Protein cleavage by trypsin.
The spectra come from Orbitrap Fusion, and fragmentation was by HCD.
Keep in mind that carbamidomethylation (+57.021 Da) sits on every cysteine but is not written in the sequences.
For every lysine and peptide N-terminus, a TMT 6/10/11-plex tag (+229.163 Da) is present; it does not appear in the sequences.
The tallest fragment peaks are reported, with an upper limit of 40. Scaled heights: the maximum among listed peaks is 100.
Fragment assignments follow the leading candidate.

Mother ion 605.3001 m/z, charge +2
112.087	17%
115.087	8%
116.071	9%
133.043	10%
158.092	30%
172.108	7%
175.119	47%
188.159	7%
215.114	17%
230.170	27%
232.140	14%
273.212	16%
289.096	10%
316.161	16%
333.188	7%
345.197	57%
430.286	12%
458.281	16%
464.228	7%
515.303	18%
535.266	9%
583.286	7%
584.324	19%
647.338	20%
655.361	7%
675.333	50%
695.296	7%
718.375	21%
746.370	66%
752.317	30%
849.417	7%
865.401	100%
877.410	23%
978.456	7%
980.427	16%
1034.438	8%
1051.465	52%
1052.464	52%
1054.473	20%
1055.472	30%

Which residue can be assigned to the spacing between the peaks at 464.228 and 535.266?
Delta = 71.038; match: alanine (A) (residue mass 71.037).

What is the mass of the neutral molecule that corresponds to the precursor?
The neutral mass is 1208.586 Da, from (m/z − 1.00728) × 2.

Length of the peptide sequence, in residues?
A total of 9 residues.

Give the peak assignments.
y1+ +R (175.119), y2+ +G (232.140), y3+ +T (333.188), y4+ +M (464.228), y5+ +A (535.266), y6+ +C (695.296), y7+ +G (752.317), y8+ +I (865.401), b1+ +D (345.197), b2+ +I (458.281), b3+ +G (515.303), b4+ +C (675.333), b5+ +A (746.370), b6+ +M (877.410), b7+ +T (978.456), y1-NH3+ (158.092), y2-NH3+ (215.114), y3-NH3+ (316.161), a2+ (430.286), a4+ (647.338), a5+ (718.375), a6+ (849.417), int GCA (289.096), imm. R-NH3 (112.087), imm. C(cam) (133.043), intact tag (230.170)

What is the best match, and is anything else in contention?
DIGCAMTGR
Estimated probability: 99%

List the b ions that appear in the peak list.
b1, b2, b3, b4, b5, b6 and b7.